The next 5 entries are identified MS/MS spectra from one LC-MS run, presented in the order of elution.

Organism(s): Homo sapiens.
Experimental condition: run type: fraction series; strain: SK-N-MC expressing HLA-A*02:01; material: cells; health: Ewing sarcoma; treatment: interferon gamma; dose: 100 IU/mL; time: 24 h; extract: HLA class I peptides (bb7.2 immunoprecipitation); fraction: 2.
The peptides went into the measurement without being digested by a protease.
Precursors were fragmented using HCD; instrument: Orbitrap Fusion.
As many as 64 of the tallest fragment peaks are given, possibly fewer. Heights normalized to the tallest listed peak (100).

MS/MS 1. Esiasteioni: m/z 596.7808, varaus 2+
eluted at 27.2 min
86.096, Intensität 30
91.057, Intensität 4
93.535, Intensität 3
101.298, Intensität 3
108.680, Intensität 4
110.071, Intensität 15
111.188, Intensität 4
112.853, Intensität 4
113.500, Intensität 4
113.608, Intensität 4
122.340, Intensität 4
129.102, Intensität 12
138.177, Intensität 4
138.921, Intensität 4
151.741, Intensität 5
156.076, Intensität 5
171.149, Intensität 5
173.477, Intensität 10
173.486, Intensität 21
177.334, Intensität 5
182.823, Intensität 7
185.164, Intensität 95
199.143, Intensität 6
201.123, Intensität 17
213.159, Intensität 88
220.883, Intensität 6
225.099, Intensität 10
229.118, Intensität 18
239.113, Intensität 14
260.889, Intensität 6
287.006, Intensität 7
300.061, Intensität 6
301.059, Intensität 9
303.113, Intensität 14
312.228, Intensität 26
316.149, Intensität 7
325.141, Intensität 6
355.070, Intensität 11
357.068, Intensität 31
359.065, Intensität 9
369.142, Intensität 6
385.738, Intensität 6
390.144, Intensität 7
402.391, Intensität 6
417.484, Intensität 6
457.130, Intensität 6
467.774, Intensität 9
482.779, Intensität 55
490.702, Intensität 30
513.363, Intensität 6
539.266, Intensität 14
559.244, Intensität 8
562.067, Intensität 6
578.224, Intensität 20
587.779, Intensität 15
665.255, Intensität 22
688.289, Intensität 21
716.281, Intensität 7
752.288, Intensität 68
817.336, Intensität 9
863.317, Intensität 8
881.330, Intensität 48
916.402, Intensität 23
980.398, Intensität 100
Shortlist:
#1 LVVESSTSSHM[Oxidation]: confident, 99%
Theoretical neutral mass: 1191.5442 Da
Share of listed intensity explained: 68%
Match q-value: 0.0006
Measured neutral mass: 1191.547 Da
Annotated peaks:
86.096, Intensität 30 (imm L/I)
91.057, Intensität 4 (?)
93.535, Intensität 3 (?)
101.298, Intensität 3 (?)
108.680, Intensität 4 (?)
110.071, Intensität 15 (imm H)
111.188, Intensität 4 (?)
112.853, Intensität 4 (?)
113.500, Intensität 4 (?)
113.608, Intensität 4 (?)
122.340, Intensität 4 (?)
129.102, Intensität 12 (?)
138.177, Intensität 4 (?)
138.921, Intensität 4 (?)
151.741, Intensität 5 (?)
156.076, Intensität 5 (?)
171.149, Intensität 5 (VV-CO internal)
173.477, Intensität 10 (?)
173.486, Intensität 21 (?)
177.334, Intensität 5 (?)
182.823, Intensität 7 (?)
185.164, Intensität 95 (a2)
199.143, Intensität 6 (VV internal)
201.123, Intensität 17 (VE-CO internal)
213.159, Intensität 88 (b2)
220.883, Intensität 6 (?)
225.099, Intensität 10 (SH internal)
229.118, Intensität 18 (VE internal)
239.113, Intensität 14 (y2-CH4SO)
260.889, Intensität 6 (?)
287.006, Intensität 7 (?)
300.061, Intensität 6 (?)
301.059, Intensität 9 (?)
303.113, Intensität 14 (y2)
312.228, Intensität 26 (b3)
316.149, Intensität 7 (VES internal)
325.141, Intensität 6 (?)
355.070, Intensität 11 (?)
357.068, Intensität 31 (?)
359.065, Intensität 9 (?)
369.142, Intensität 6 (?)
385.738, Intensität 6 (?)
390.144, Intensität 7 (y3)
402.391, Intensität 6 (?)
417.484, Intensität 6 (?)
457.130, Intensität 6 (?)
467.774, Intensität 9 (?)
482.779, Intensität 55 (?)
490.702, Intensität 30 (y9²⁺)
513.363, Intensität 6 (?)
539.266, Intensität 14 (?)
559.244, Intensität 8 (?)
562.067, Intensität 6 (?)
578.224, Intensität 20 (y5)
587.779, Intensität 15 (parent-H2O²⁺)
665.255, Intensität 22 (y6)
688.289, Intensität 21 (y7-CH4SO)
716.281, Intensität 7 (?)
752.288, Intensität 68 (y7)
817.336, Intensität 9 (y8-CH4SO)
863.317, Intensität 8 (y8-H2O)
881.330, Intensität 48 (y8)
916.402, Intensität 23 (y9-CH4SO)
980.398, Intensität 100 (y9)

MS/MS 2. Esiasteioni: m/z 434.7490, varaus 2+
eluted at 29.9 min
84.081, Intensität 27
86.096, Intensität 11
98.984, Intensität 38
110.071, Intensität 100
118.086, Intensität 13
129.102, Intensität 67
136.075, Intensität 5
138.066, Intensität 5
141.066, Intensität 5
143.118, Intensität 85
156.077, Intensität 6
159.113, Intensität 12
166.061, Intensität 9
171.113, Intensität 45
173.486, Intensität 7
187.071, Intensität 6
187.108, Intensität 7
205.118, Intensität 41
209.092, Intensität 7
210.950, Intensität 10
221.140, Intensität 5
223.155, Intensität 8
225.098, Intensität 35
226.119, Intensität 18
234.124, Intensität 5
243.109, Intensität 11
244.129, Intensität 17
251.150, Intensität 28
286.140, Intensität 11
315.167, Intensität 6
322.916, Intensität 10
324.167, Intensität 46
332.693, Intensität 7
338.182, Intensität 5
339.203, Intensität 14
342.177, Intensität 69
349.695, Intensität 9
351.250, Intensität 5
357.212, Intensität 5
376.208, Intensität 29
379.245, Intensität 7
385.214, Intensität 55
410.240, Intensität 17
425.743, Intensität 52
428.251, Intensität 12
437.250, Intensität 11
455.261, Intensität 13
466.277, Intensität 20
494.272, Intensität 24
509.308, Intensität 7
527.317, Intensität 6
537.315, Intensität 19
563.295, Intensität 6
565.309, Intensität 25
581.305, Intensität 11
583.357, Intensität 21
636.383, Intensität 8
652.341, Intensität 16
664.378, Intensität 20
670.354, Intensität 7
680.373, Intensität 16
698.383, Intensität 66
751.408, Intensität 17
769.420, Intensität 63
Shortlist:
#1 VADKIHSV: confident, 99%
Theoretical neutral mass: 867.4814 Da
Share of listed intensity explained: 75%
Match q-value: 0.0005
Measured neutral mass: 867.483 Da
Annotated peaks:
84.081, Intensität 27 (imm K-NH3)
86.096, Intensität 11 (imm L/I)
98.984, Intensität 38 (?)
110.071, Intensität 100 (imm H)
118.086, Intensität 13 (y1)
129.102, Intensität 67 (?)
136.075, Intensität 5 (?)
138.066, Intensität 5 (?)
141.066, Intensität 5 (?)
143.118, Intensität 85 (a2)
156.077, Intensität 6 (?)
159.113, Intensität 12 (?)
166.061, Intensität 9 (?)
171.113, Intensität 45 (b2)
173.486, Intensität 7 (?)
187.071, Intensität 6 (AD internal)
187.108, Intensität 7 (y2-H2O)
205.118, Intensität 41 (y2)
209.092, Intensität 7 (?)
210.950, Intensität 10 (?)
221.140, Intensität 5 (?)
223.155, Intensität 8 (IH-CO internal)
225.098, Intensität 35 (HS internal)
226.119, Intensität 18 (?)
234.124, Intensität 5 (?)
243.109, Intensität 11 (?)
244.129, Intensität 17 (DK internal)
251.150, Intensität 28 (IH internal)
286.140, Intensität 11 (b3)
315.167, Intensität 6 (ADK internal)
322.916, Intensität 10 (?)
324.167, Intensität 46 (y3-H2O)
332.693, Intensität 7 (b6²⁺)
338.182, Intensität 5 (IHS internal)
339.203, Intensität 14 (?)
342.177, Intensität 69 (y3)
349.695, Intensität 9 (y6²⁺)
351.250, Intensität 5 (?)
357.212, Intensität 5 (DKI internal)
376.208, Intensität 29 (b7²⁺)
379.245, Intensität 7 (KIH internal)
385.214, Intensität 55 (y7²⁺)
410.240, Intensität 17 (?)
425.743, Intensität 52 (parent-H2O²⁺)
428.251, Intensität 12 (ADKI internal)
437.250, Intensität 11 (y4-H2O)
455.261, Intensität 13 (y4)
466.277, Intensität 20 (KIHS internal)
494.272, Intensität 24 (DKIH internal)
509.308, Intensität 7 (b5-H2O)
527.317, Intensität 6 (b5)
537.315, Intensität 19 (?)
563.295, Intensität 6 (?)
565.309, Intensität 25 (?)
581.305, Intensität 11 (?)
583.357, Intensität 21 (y5)
636.383, Intensität 8 (a6)
652.341, Intensität 16 (?)
664.378, Intensität 20 (b6)
670.354, Intensität 7 (?)
680.373, Intensität 16 (y6-H2O)
698.383, Intensität 66 (y6)
751.408, Intensität 17 (b7)
769.420, Intensität 63 (y7)

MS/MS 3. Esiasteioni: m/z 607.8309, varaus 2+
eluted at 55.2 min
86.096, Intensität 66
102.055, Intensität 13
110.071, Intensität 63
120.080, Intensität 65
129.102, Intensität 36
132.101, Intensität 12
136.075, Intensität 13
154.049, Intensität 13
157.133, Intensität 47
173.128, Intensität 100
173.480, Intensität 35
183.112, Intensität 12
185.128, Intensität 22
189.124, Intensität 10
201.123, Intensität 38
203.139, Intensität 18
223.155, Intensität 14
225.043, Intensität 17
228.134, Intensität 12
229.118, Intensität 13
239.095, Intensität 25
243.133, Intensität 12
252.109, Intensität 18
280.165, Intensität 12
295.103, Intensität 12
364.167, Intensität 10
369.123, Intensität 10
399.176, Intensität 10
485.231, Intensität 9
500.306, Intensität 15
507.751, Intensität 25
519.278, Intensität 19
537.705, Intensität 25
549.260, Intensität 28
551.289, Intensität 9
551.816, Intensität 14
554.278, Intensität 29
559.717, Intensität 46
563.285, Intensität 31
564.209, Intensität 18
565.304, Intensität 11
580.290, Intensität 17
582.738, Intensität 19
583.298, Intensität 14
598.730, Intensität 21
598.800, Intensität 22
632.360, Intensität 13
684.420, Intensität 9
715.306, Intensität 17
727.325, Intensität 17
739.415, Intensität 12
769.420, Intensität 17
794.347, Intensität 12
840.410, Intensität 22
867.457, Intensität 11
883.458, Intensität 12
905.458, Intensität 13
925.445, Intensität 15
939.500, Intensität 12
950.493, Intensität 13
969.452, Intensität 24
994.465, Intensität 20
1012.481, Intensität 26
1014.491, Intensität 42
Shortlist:
#1 ALFNHIDKSGL: confident, 99%
Theoretical neutral mass: 1213.6455 Da
Share of listed intensity explained: 27%
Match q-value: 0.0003
Measured neutral mass: 1213.647 Da
Annotated peaks:
86.096, Intensität 66 (imm L/I)
102.055, Intensität 13 (?)
110.071, Intensität 63 (imm H)
120.080, Intensität 65 (imm F)
129.102, Intensität 36 (?)
132.101, Intensität 12 (y1)
136.075, Intensität 13 (?)
154.049, Intensität 13 (?)
157.133, Intensität 47 (a2)
173.128, Intensität 100 (?)
173.480, Intensität 35 (?)
183.112, Intensität 12 (?)
185.128, Intensität 22 (b2)
189.124, Intensität 10 (y2)
201.123, Intensität 38 (?)
203.139, Intensität 18 (?)
223.155, Intensität 14 (?)
225.043, Intensität 17 (?)
228.134, Intensität 12 (?)
229.118, Intensität 13 (?)
239.095, Intensität 25 (?)
243.133, Intensität 12 (?)
252.109, Intensität 18 (?)
280.165, Intensität 12 (?)
295.103, Intensität 12 (?)
364.167, Intensität 10 (?)
369.123, Intensität 10 (?)
399.176, Intensität 10 (FNH internal)
485.231, Intensität 9 (?)
500.306, Intensität 15 (?)
507.751, Intensität 25 (?)
519.278, Intensität 19 (y5)
537.705, Intensität 25 (?)
549.260, Intensität 28 (?)
551.289, Intensität 9 (?)
551.816, Intensität 14 (?)
554.278, Intensität 29 (?)
559.717, Intensität 46 (?)
563.285, Intensität 31 (?)
564.209, Intensität 18 (?)
565.304, Intensität 11 (?)
580.290, Intensität 17 (?)
582.738, Intensität 19 (?)
583.298, Intensität 14 (b5)
598.730, Intensität 21 (?)
598.800, Intensität 22 (?)
632.360, Intensität 13 (y6)
684.420, Intensität 9 (?)
715.306, Intensität 17 (?)
727.325, Intensität 17 (?)
739.415, Intensität 12 (?)
769.420, Intensität 17 (y7)
794.347, Intensität 12 (?)
840.410, Intensität 22 (?)
867.457, Intensität 11 (?)
883.458, Intensität 12 (y8)
905.458, Intensität 13 (?)
925.445, Intensität 15 (?)
939.500, Intensität 12 (b8)
950.493, Intensität 13 (?)
969.452, Intensität 24 (?)
994.465, Intensität 20 (?)
1012.481, Intensität 26 (?)
1014.491, Intensität 42 (?)

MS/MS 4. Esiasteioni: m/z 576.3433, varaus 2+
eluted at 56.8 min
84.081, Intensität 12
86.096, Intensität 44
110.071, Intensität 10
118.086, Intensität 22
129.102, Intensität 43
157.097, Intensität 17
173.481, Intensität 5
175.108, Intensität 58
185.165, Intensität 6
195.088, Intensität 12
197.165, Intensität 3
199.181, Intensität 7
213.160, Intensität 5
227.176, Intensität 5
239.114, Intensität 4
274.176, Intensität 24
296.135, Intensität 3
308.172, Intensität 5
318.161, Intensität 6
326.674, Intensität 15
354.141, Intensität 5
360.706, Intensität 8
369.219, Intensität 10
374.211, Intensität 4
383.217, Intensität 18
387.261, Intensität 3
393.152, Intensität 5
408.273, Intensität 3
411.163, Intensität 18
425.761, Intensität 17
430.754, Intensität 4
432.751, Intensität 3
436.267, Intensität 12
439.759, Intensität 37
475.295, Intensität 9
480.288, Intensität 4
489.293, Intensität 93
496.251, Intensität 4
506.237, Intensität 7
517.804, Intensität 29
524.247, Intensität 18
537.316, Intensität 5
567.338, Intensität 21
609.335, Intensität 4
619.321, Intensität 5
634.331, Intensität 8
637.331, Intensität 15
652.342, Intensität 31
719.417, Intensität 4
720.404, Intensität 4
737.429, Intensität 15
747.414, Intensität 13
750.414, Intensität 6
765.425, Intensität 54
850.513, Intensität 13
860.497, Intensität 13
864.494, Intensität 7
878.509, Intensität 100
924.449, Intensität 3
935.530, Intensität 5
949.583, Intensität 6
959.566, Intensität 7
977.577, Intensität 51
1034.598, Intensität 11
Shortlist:
#1 KLGHTDILVGV: confident, 99%
Theoretical neutral mass: 1150.6710 Da
Share of listed intensity explained: 82%
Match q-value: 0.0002
Measured neutral mass: 1150.672 Da
Annotated peaks:
84.081, Intensität 12 (imm K-NH3)
86.096, Intensität 44 (imm L/I)
110.071, Intensität 10 (imm H)
118.086, Intensität 22 (y1)
129.102, Intensität 43 (?)
157.097, Intensität 17 (y2-H2O)
173.481, Intensität 5 (?)
175.108, Intensität 58 (y2)
185.165, Intensität 6 (LV-CO internal)
195.088, Intensität 12 (GH internal)
197.165, Intensität 3 (?)
199.181, Intensität 7 (IL-CO internal)
213.160, Intensität 5 (LV internal)
227.176, Intensität 5 (IL internal)
239.114, Intensität 4 (HT internal)
274.176, Intensität 24 (y3)
296.135, Intensität 3 (GHT internal)
308.172, Intensität 5 (LGH internal)
318.161, Intensität 6 (b6-NH3²⁺)
326.674, Intensität 15 (b6²⁺)
354.141, Intensität 5 (HTD internal)
360.706, Intensität 8 (?)
369.219, Intensität 10 (?)
374.211, Intensität 4 (b7-H2O²⁺)
383.217, Intensität 18 (b7²⁺)
387.261, Intensität 3 (y4)
393.152, Intensität 5 (?)
408.273, Intensität 3 (a4)
411.163, Intensität 18 (GHTD internal)
425.761, Intensität 17 (?)
430.754, Intensität 4 (b8-H2O²⁺)
432.751, Intensität 3 (?)
436.267, Intensität 12 (b4)
439.759, Intensität 37 (b8²⁺)
475.295, Intensität 9 (?)
480.288, Intensität 4 (b9-H2O²⁺)
489.293, Intensität 93 (b9²⁺)
496.251, Intensität 4 (?)
506.237, Intensität 7 (?)
517.804, Intensität 29 (b10²⁺)
524.247, Intensität 18 (?)
537.316, Intensität 5 (b5)
567.338, Intensität 21 (parent-H2O²⁺)
609.335, Intensität 4 (?)
619.321, Intensität 5 (?)
634.331, Intensität 8 (b6-H2O)
637.331, Intensität 15 (?)
652.342, Intensität 31 (b6)
719.417, Intensität 4 (?)
720.404, Intensität 4 (?)
737.429, Intensität 15 (a7)
747.414, Intensität 13 (b7-H2O)
750.414, Intensität 6 (?)
765.425, Intensität 54 (b7)
850.513, Intensität 13 (a8)
860.497, Intensität 13 (b8-H2O)
864.494, Intensität 7 (?)
878.509, Intensität 100 (b8)
924.449, Intensität 3 (?)
935.530, Intensität 5 (?)
949.583, Intensität 6 (a9)
959.566, Intensität 7 (b9-H2O)
977.577, Intensität 51 (b9)
1034.598, Intensität 11 (b10)

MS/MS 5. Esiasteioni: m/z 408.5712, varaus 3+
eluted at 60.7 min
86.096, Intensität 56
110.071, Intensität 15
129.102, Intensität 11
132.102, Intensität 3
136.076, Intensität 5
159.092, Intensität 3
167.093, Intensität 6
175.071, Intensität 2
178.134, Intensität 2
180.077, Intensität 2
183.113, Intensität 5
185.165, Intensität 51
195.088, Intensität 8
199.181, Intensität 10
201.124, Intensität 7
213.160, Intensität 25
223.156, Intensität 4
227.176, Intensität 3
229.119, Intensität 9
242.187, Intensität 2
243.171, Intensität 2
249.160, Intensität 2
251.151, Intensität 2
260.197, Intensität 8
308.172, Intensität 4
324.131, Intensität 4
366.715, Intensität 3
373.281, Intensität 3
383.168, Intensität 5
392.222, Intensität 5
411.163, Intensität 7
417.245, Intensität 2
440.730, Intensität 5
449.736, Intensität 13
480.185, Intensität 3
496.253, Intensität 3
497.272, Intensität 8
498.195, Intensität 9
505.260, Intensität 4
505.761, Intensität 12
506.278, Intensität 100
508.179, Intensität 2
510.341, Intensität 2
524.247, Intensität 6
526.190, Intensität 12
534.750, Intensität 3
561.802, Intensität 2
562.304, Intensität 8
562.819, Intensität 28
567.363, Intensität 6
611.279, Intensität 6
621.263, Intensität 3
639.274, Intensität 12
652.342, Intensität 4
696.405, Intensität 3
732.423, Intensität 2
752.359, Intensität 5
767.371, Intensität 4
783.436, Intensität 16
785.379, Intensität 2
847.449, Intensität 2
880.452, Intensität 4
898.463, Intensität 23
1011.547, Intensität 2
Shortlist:
#1 VLLDSEGHIKL: confident, 99%
Theoretical neutral mass: 1222.6921 Da
Share of listed intensity explained: 75%
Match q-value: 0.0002
Measured neutral mass: 1222.692 Da
Annotated peaks:
86.096, Intensität 56 (imm L/I)
110.071, Intensität 15 (imm H)
129.102, Intensität 11 (?)
132.102, Intensität 3 (y1)
136.076, Intensität 5 (?)
159.092, Intensität 3 (?)
167.093, Intensität 6 (GH-CO internal)
175.071, Intensität 2 (?)
178.134, Intensität 2 (?)
180.077, Intensität 2 (?)
183.113, Intensität 5 (?)
185.165, Intensität 51 (a2)
195.088, Intensität 8 (GH internal)
199.181, Intensität 10 (LL-CO internal)
201.124, Intensität 7 (LD-CO internal)
213.160, Intensität 25 (b2)
223.156, Intensität 4 (HI-CO internal)
227.176, Intensität 3 (LL internal)
229.119, Intensität 9 (LD internal)
242.187, Intensität 2 (y2-H2O)
243.171, Intensität 2 (y2-NH3)
249.160, Intensität 2 (?)
251.151, Intensität 2 (HI internal)
260.197, Intensität 8 (y2)
308.172, Intensität 4 (GHI internal)
324.131, Intensität 4 (EGH internal)
366.715, Intensität 3 (?)
373.281, Intensität 3 (y3)
383.168, Intensität 5 (?)
392.222, Intensität 5 (y7²⁺)
411.163, Intensität 7 (SEGH internal)
417.245, Intensität 2 (?)
440.730, Intensität 5 (y8-H2O²⁺)
449.736, Intensität 13 (y8²⁺)
480.185, Intensität 3 (?)
496.253, Intensität 3 (?)
497.272, Intensität 8 (y9-H2O²⁺)
498.195, Intensität 9 (?)
505.260, Intensität 4 (?)
505.761, Intensität 12 (?)
506.278, Intensität 100 (y9²⁺)
508.179, Intensität 2 (?)
510.341, Intensität 2 (y4)
524.247, Intensität 6 (?)
526.190, Intensität 12 (?)
534.750, Intensität 3 (?)
561.802, Intensität 2 (?)
562.304, Intensität 8 (?)
562.819, Intensität 28 (y10²⁺)
567.363, Intensität 6 (y5)
611.279, Intensität 6 (?)
621.263, Intensität 3 (?)
639.274, Intensität 12 (?)
652.342, Intensität 4 (?)
696.405, Intensität 3 (y6)
732.423, Intensität 2 (?)
752.359, Intensität 5 (?)
767.371, Intensität 4 (?)
783.436, Intensität 16 (y7)
785.379, Intensität 2 (?)
847.449, Intensität 2 (?)
880.452, Intensität 4 (y8-H2O)
898.463, Intensität 23 (y8)
1011.547, Intensität 2 (y9)